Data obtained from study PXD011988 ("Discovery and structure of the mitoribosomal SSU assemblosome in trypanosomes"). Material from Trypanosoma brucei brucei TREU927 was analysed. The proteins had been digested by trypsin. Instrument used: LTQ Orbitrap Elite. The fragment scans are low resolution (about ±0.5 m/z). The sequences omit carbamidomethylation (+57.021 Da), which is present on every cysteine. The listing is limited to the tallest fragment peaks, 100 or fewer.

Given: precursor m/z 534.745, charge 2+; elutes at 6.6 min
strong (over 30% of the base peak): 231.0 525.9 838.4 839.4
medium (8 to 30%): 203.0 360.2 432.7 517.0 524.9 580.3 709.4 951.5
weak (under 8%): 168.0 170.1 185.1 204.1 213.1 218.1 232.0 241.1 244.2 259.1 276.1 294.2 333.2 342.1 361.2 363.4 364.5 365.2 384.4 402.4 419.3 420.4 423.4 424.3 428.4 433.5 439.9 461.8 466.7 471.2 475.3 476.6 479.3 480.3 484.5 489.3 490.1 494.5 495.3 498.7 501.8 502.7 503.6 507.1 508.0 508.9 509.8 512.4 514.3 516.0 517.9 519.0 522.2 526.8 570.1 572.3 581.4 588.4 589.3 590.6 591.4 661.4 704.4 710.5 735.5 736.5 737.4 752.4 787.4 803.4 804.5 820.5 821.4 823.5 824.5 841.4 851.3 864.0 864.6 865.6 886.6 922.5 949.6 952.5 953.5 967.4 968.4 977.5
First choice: TEEETNFAK, very strong, 99%
Formula: C45H69N11O19; Intensity explained: 60%; Protein match: Cytochrome C oxidase subunit IV (PMID:12467979) (trCOIV, Q4GYG7); Taxon: Trypanosoma brucei; Stretches of unproven order: none
Peak labels: 218.1: y2, 365.2: y3, 479.3: y4, 580.3: y5, 709.4: y6, 838.4: y7, 967.4: y8, 231.0: b2, 360.2: b3, 489.3: b4, 704.4: b6, 851.3: b7, 922.5: b8, 213.1: b2-H2O, 471.2: b4-H2O, 203.0: a2, 525.9: parent-H2O²⁺, 361.2: b3 M+1, 480.3: y4 M+1, 490.1: b4 M+1, 581.4: y5 M+1, 710.5: y6 M+1, 839.4: y7 M+1, 968.4: y8 M+1